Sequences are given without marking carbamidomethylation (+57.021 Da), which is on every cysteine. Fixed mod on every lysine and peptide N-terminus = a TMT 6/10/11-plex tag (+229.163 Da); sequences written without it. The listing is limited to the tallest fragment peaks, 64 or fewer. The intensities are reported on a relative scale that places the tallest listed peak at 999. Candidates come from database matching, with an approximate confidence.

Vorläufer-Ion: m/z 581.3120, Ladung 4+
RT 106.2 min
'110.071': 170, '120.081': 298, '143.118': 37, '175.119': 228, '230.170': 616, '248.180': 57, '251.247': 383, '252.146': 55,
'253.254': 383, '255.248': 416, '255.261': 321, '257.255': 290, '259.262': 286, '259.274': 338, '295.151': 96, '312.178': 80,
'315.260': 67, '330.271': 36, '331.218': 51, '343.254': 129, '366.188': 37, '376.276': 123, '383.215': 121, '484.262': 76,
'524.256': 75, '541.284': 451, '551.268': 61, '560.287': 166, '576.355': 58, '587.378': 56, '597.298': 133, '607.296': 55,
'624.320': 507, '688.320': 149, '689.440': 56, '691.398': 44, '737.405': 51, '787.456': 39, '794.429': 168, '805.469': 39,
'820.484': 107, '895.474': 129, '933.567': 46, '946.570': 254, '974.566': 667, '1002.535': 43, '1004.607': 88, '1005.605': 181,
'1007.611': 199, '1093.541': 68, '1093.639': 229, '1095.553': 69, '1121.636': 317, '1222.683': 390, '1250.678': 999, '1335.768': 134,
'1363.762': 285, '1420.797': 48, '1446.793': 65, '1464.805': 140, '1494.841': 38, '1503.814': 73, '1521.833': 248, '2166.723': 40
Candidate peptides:
1) TNDGKFEITGIM[Oxidation]GTAHR	firm, 99%
PTMs: oxidation on M12 | Calculated mass: 2321.2204 Da | Precursor mass error: -0.6 ppm | Order not fixed by the main ion series: N2-D3, G4-K5
Peak identities: [(175.119, "y_1"), (312.178, "y_2"), (383.215, "y_3"), (484.262, "y_4"), (541.284, "y_5"), (688.320, "y_6"), (331.218, "b_1"), (560.287, "b_3"), (974.566, "b_5"), (1121.636, "b_6"), (1250.678, "b_7"), (1363.762, "b_8"), (1464.805, "b_9"), (1521.833, "b_10"), (295.151, "y_2-NH3"), (366.188, "y_3-NH3"), (524.256, "y_5-NH3"), (624.320, "y_6-CH4SO"), (737.405, "y_7-CH4SO"), (794.429, "y_8-CH4SO"), (895.474, "y_9-CH4SO"), (1446.793, "b_9-H2O"), (1503.814, "b_10-H2O"), (946.570, "a_5"), (1093.639, "a_6"), (1222.683, "a_7"), (1335.768, "a_8"), (691.398, "int. GKFE"), (110.071, "immonium H"), (120.081, "immonium F"), (230.170, "tag ion")]

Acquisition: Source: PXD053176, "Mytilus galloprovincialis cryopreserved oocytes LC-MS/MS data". The specimen is from Mytilus galloprovincialis. Sample conditions: material: oocytes; multiplexed conditions: seawater control, DMSO 1.5 M, ethylene glycol 1.5 M, each cryoprotectant with flash freezing or monitored slow freezing; fraction: 6. Peptides were generated by digestion with trypsin. What were the spectra measured on? LTQ Orbitrap Elite.